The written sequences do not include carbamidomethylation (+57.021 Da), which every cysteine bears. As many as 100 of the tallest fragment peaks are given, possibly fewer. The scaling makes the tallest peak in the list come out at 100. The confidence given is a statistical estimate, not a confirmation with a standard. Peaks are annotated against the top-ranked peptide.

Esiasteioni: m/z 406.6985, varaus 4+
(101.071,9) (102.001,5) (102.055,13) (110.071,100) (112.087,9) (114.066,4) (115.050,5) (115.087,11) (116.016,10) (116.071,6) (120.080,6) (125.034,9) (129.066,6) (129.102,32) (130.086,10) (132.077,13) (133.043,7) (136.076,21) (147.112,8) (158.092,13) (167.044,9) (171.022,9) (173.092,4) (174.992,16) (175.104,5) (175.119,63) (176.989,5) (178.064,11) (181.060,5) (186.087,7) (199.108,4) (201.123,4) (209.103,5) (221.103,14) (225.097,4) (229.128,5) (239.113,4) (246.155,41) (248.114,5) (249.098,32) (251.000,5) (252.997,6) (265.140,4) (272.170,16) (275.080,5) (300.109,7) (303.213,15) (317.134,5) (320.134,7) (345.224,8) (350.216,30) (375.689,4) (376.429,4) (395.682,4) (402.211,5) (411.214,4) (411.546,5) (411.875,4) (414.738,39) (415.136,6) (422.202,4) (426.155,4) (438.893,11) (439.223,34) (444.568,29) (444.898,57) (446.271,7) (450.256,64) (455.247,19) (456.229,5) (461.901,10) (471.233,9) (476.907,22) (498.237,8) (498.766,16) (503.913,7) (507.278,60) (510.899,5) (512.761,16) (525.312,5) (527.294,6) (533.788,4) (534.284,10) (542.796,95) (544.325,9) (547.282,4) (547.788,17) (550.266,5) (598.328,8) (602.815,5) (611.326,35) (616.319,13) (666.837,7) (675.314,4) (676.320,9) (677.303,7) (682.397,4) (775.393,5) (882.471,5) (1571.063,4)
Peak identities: imm. Q 101.071, imm. E 102.055, imm. H 110.071, imm. R-NH3 112.087, imm. C(cam) 133.043, y1-NH3 158.092, y1 175.119, AN internal 186.087, PT internal 199.108, TV internal 201.123, HA internal 209.103, y2-NH3 229.128, y2 246.155, b2 275.080, y3 345.224, y6^2 350.216, y7^2 414.738, CQH internal 426.155, y4 446.271, y8^2 450.256, NAER internal 471.233, y9-NH3^2 498.766, y13^3 503.913, y9^2 507.278, y5-H2O 525.312, y10-H2O^2 533.788, y10-NH3^2 534.284, y10^2 542.796, y11-NH3^2 602.815, y11^2 611.326, y12-NH3^2 666.837, y6-NH3 682.397, y8-NH3 882.471
Candidates: {"NCQHANAERPTVAR": "99%"}
PTMs: only the fixed ones
Precursor error: -2.9 ppm
Bonds covered: 12 of 13
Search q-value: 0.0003
Protein: U3 small nucleolar RNA-associated protein 18 homolog (UTP18, Q9Y5J1)
Protein's organism: Homo sapiens
Precursor neutral mass: 1622.765 Da

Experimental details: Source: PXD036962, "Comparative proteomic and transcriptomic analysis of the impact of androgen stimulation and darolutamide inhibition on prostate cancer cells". Sample species: Homo sapiens. Recorded for this sample: strain: VCaP; material: prostate cancer cell line. Digested with trypsin. Peptides were fragmented with HCD and the spectra were recorded on Q Exactive Plus.